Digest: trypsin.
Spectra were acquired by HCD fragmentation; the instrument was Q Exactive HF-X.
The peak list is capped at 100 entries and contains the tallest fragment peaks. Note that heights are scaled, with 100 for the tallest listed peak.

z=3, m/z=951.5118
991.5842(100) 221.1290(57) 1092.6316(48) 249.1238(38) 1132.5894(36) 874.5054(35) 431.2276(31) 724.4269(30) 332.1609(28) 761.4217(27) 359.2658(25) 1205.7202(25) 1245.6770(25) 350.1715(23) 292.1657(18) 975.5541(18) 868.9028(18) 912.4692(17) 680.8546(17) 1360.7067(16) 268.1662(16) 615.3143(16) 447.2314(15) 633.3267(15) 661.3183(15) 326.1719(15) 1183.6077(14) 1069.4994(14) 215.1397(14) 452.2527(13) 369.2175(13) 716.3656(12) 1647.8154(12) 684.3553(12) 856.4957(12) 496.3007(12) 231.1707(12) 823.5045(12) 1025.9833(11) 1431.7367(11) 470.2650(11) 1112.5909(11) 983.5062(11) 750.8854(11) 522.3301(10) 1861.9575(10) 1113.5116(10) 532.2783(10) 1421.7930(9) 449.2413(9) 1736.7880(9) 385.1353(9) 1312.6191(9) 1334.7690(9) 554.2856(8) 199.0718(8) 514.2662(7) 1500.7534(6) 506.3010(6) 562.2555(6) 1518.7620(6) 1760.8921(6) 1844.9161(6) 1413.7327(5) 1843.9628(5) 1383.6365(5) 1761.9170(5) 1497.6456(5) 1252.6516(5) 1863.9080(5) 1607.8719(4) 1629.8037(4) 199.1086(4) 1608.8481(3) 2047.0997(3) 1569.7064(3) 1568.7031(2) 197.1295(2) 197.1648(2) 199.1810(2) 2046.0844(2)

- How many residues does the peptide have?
  It has 26 residues.

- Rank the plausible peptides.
  TFTVTEKPEVIDASELTPAVTTYKLV [99%]

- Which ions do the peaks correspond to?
  y2 at 231.1707, y3 at 359.2658, y4 at 522.3301, y6 at 724.4269, y7 at 823.5045, y9 at 991.5842, y9++ at 496.3007, y10 at 1092.6316, y11 at 1205.7202, y12 at 1334.7690, y13 at 1421.7930, y15 at 1607.8719, y19 at 2046.0844, b2 at 249.1238, b3 at 350.1715, b4 at 449.2413, b10 at 1132.5894, b11 at 1245.6770, b12 at 1360.7067, b12++ at 680.8546, b13 at 1431.7367, b13++ at 716.3656, b14 at 1518.7620, b15 at 1647.8154, b16 at 1760.8921, b17 at 1861.9575, b3-H2O at 332.1609, b4-H2O at 431.2276, b5-H2O at 532.2783, b6-H2O at 661.3183, b13-H2O at 1413.7327, b14-H2O at 1500.7534, b14-H2O++ at 750.8854, b15-H2O at 1629.8037, b17-NH3 at 1844.9161, a2 at 221.1290, LT-H2O internal at 197.1295, TP internal at 199.1086, LT internal at 215.1397, PAV internal at 268.1662, YK internal at 292.1657, PEV internal at 326.1719, PAVTT internal at 470.2650, TYKL internal at 506.3010, PEVID internal at 554.2856, PAVTTY internal at 633.3267, y19 13C at 2047.0997